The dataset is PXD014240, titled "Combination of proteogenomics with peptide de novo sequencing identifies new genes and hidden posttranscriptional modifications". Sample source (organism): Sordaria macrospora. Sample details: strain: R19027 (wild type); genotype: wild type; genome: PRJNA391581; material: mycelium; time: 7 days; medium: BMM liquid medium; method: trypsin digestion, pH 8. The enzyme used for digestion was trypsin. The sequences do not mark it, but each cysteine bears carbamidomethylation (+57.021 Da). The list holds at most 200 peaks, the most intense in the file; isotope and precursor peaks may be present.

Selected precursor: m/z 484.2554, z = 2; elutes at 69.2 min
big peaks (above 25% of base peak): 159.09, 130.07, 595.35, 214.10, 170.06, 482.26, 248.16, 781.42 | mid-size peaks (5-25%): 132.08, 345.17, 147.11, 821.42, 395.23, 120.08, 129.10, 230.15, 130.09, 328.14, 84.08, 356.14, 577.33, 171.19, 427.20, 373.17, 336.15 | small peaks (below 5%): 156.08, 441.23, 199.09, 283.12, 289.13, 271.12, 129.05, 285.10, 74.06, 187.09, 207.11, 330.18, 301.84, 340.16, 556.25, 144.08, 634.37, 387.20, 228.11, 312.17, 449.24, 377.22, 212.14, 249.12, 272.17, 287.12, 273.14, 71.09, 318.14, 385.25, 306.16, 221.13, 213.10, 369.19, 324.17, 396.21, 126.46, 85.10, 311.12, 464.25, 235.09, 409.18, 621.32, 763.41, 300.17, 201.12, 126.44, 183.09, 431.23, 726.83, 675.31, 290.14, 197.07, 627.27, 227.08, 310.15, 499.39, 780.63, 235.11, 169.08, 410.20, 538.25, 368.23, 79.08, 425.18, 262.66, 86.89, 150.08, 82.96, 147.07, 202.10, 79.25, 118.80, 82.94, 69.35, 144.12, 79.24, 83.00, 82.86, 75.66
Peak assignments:
* 74.06 = immonium T
* 84.08 = immonium K-NH3
* 120.08 = immonium F
* 129.10 = y1-H2O
* 130.09 = y1-NH3
* 147.11 = y1
* 159.09 = immonium W
* 201.12 = LS internal
* 207.11 = SF-CO internal
* 221.13 = FT-CO internal
* 230.15 = y2-H2O
* 235.11 = SF internal
* 248.16 = y2
* 249.12 = FT internal
* 272.17 = WL-CO internal
* 300.17 = WL internal
* 318.14 = SFT-H2O internal
* 336.15 = SFT internal
* 345.17 = a2
* 369.19 = WLS-H2O internal
* 373.17 = b2
* 377.22 = y3-H2O
* 387.20 = WLS internal
* 395.23 = y3
* 449.24 = LSFT internal
* 464.25 = y4-H2O
* 482.26 = y4
* 577.33 = y5-H2O
* 595.35 = y5
* 763.41 = y6-H2O
* 781.42 = y6
Possible peptides: {"WWLSFTK": "99%"}
Molecular formula: C50H66N10O10
Error: -0.1 ppm
Intensity explained: 53%
Cleavages seen: 6 of 6
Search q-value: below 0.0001
From protein: Actin-related protein 2/3 complex subunit 3 (SMACR_05714, A0A8S8ZR74)
Protein positions: 178-184
Organism: Sordaria macrospora
Neutral mass: 966.496 Da
Order not fixed by the main ion series: none